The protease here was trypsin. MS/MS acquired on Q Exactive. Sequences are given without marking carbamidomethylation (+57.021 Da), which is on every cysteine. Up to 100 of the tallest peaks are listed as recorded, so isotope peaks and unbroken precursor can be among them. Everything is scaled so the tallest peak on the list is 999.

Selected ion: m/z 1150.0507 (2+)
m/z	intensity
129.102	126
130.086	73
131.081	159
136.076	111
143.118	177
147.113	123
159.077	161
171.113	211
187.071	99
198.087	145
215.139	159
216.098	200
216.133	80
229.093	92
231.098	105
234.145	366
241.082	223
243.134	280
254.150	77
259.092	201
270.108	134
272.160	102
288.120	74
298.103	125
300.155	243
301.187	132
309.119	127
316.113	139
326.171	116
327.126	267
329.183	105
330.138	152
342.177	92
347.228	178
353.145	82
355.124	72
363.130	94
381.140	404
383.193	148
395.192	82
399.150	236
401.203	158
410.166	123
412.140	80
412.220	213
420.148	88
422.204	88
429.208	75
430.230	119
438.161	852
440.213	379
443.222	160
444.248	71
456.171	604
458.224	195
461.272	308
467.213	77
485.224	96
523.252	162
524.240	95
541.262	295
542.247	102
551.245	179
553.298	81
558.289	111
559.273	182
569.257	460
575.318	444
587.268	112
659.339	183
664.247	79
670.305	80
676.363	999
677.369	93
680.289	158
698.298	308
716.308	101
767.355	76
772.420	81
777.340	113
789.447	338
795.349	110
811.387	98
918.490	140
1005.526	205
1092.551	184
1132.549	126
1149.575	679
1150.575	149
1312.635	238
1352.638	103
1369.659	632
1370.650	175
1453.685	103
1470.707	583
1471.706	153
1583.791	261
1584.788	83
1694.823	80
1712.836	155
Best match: EEGTGLELTGYGSSEITNNLSK (99%)
Mods: none
Elemental formula: C96H155N25O40
Theoretical neutral mass: 2298.0863 Da
Error: +0.2 ppm
Intensity explained: 67%
Backbone bonds with an ion: 17 of 21
Peak identities:
mz,ion
147.113,y1
234.145,y2
347.228,y3
461.272,y4
575.318,y5
676.363,y6
789.447,y7
918.490,y8
1005.526,y9
1092.551,y10
1312.635,y12
1369.659,y13
1470.707,y14
1583.791,y15
1712.836,y16
259.092,b2
316.113,b3
587.268,b6
716.308,b7
129.102,y1-H2O
130.086,y1-NH3
216.133,y2-H2O
444.248,y4-NH3
558.289,y5-NH3
659.339,y6-NH3
772.420,y7-NH3
1132.549,y11-NH3
1352.638,y13-NH3
1453.685,y14-NH3
1694.823,y16-H2O
241.082,b2-H2O
298.103,b3-H2O
399.150,b4-H2O
456.171,b5-H2O
569.257,b6-H2O
698.298,b7-H2O
811.387,b8-H2O
231.098,a2
288.120,a3
559.273,a6
131.081,internal GT-CO
143.118,internal GL-CO
159.077,internal GT
171.113,internal GL
187.071,internal EG
198.087,internal TN-H2O
215.139,internal LT
216.098,internal TN
229.093,internal NN
243.134,internal LE
254.150,internal TGL-H2O
272.160,internal TGL
300.155,internal GLE
329.183,internal ITN
330.138,internal TNN
342.177,internal NNL
401.203,internal TGLE
429.208,internal NNLS
443.222,internal ITNN
458.224,internal EITN
136.076,imm Y
677.369,y6+i
1471.706,y14+i
1584.788,y15+i